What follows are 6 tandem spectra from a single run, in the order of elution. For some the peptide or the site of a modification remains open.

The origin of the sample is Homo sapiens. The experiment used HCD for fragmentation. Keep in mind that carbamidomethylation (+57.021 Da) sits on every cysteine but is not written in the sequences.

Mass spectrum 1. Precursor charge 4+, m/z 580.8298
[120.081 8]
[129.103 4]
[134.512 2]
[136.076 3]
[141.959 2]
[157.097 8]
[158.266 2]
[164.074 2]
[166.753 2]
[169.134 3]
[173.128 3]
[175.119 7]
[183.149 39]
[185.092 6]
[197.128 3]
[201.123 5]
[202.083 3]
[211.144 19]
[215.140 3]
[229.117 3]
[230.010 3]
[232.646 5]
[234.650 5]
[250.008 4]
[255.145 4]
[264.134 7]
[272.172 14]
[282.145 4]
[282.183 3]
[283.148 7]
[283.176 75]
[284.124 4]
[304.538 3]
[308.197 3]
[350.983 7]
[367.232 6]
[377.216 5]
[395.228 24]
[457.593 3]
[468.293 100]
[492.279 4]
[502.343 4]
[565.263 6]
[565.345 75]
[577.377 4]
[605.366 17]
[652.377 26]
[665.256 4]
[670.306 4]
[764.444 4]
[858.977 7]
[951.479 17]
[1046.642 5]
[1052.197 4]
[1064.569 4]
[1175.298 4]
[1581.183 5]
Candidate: PLPSPLPGEEEKPLALSPPVPR
P(correct): 99%
Other candidates: none close
Cleavages seen: 11 of 21 | Protein: Zinc finger protein 524 (ZNF524, Q96C55) | Protein positions: 8-29
Ions assigned: internal PS-CO (157.097), internal PV-CO (169.134), internal LS-CO (173.128), y1 (175.119), a2 (183.149), internal PS (185.092), internal PV (197.128), internal LS (201.123), b2 (211.144), y4++ (234.650), y2-NH3 (255.145), internal PSP-H2O (264.134), y2 (272.172), internal PSP (282.145), internal PLA (282.183), y5++ (283.176), internal PGE (284.124), b3 (308.197), a4 (367.232), b4-H2O (377.216), b4 (395.228), y4 (468.293), b5 (492.279), y5 (565.345), b6 (605.366), y6 (652.377), internal PGEEEK (670.306), y10 (1046.642)

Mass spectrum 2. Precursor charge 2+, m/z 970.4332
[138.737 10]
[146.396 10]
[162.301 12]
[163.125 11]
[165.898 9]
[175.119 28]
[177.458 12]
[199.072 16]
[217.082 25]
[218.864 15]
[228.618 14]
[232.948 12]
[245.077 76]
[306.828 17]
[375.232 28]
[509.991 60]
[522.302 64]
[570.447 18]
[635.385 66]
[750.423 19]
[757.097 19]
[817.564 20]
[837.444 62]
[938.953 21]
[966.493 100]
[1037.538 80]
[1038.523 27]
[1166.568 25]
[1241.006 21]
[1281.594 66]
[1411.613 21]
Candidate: DEVGQEDEAESDIFSIR at M+1
P(correct): 90%
Other candidates: none close
Cleavages seen: 11 of 16 | Protein: Complement component 1 Q subcomponent-binding protein, mitochondrial (C1QBP, Q07021) | Protein positions: 191-207
Ions assigned: y1 (175.119), a2 (217.082), b2 (245.077), y3 (375.232), y4 (522.302), y5 (635.385), y6 (750.423), y7 (837.444), y8 (966.493), y9 (1037.538), y10 (1166.568), y11 (1281.594)

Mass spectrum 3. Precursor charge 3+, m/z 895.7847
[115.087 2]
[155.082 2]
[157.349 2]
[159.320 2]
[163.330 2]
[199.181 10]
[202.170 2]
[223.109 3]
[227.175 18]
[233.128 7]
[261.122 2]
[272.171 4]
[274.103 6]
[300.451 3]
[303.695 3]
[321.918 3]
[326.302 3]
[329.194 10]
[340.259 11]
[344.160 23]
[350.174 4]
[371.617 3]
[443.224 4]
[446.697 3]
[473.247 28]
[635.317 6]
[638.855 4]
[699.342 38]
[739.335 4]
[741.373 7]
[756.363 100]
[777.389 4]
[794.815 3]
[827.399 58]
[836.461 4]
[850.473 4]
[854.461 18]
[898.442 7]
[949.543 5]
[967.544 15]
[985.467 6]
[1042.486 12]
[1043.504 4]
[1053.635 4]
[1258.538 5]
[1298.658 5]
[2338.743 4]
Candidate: LLLIDDQGVPYTVSEGSAAGPEGSGPR
P(correct): 90%
Other candidates: none close
Cleavages seen: 12 of 26 | Protein: Zinc finger protein 524 (ZNF524, Q96C55) | Protein positions: 84-110
Ions assigned: internal GP (155.082), a2 (199.181), b2 (227.175), internal PY-CO (233.128), internal PY (261.122), y2 (272.171), internal SEG (274.103), y3 (329.194), b3 (340.259), y7++ (350.174), y5 (473.247), y7 (699.342), y8-NH3 (739.335), y8 (756.363), y9 (827.399), b8-H2O (850.473), y10 (898.442), b9-H2O (949.543), b9 (967.544), y11 (985.467), y12 (1042.486)

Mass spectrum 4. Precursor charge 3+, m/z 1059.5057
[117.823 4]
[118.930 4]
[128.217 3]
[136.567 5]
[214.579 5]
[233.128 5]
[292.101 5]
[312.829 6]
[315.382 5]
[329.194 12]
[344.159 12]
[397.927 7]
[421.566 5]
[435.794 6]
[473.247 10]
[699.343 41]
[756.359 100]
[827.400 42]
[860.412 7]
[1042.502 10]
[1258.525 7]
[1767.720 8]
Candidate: SSGGSDLLLIDDQGVPYTVSEGSAAGPEGSGPR at M+1
P(correct): 60%
Other candidates: none close
Ions assigned: y3 (329.194), y5 (473.247), y7 (699.343), y8 (756.359), y9 (827.400)

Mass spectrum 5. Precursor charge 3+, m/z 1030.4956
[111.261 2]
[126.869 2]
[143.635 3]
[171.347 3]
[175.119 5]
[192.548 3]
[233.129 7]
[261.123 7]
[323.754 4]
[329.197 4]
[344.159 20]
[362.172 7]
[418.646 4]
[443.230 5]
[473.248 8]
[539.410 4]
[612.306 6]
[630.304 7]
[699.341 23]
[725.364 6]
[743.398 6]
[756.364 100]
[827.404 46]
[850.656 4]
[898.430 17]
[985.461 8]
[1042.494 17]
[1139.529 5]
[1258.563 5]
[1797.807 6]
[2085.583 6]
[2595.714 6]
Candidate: SGGSDLLLIDDQGVPYTVSEGSAAGPEGSGPR at M+1
P(correct): 90%
Other candidates: none close
Cleavages seen: 12 of 31 | Protein: Zinc finger protein 524 (ZNF524, Q96C55) | Protein positions: 79-110
Ions assigned: y1 (175.119), internal PY-CO (233.129), internal PY (261.123), y3 (329.197), internal PYT-H2O (344.159), internal PYT (362.172), y5 (473.248), b7-H2O (612.306), b7 (630.304), y7 (699.341), b8 (743.398), y8 (756.364), y9 (827.404), y10 (898.430), y11 (985.461), y12 (1042.494), y14 (1258.563)

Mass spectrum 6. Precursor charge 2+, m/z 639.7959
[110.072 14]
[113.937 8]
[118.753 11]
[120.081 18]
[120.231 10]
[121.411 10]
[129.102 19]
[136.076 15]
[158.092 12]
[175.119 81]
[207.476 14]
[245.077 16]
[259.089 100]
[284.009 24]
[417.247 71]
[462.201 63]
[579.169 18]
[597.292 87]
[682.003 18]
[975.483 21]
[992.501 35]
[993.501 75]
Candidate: (ac)-DEFYHQEIR
P(correct): 80%
Other candidates: none close
Ions assigned: immonium H (110.072), immonium F (120.081), immonium Y (136.076), y1-NH3 (158.092), y1 (175.119), a2 (259.089), y3 (417.247), y7-NH3 (975.483), y7 (992.501)